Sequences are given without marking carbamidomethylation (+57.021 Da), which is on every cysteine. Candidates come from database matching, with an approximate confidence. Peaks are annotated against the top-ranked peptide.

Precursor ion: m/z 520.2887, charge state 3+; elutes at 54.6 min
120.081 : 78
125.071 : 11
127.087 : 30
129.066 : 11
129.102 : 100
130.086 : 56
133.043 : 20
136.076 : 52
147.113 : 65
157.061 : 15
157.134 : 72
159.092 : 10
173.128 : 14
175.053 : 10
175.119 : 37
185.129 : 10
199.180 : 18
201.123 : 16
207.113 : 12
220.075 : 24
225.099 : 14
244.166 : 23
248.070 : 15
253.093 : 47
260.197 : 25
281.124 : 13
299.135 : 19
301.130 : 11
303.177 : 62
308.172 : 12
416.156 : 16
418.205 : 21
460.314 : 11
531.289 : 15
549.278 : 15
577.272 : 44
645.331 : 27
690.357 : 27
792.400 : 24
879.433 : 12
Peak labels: y1 (147.113) | y2 (260.197) | y4 (460.314) | b2 (185.129) | y1-H2O (129.102) | y1-NH3 (130.086) | a2 (157.134) | internal DHY (416.156) | Imm-Y (136.076)
Possible identities:
- AIDHYKEELSLLK - good
Mods: none; Calculated mass: 1557.8403 Da; Precursor mass error: +2.6 ppm; Explained intensity: 37%; Bond coverage: 4 of 12; From protein: Glycosyl hydrolase, family 1 (TDE_1882, Q73LI1); Protein positions: 88-100; Species: Treponema denticola; Precursor neutral mass: 1557.844 Da

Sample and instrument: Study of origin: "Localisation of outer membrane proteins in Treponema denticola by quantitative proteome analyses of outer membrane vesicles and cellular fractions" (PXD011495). Sample: Treponema denticola ATCC 35405. Recorded for this sample: strain: ATCC 35405. Protease used: trypsin. Measurements were performed with Q Exactive as the instrument.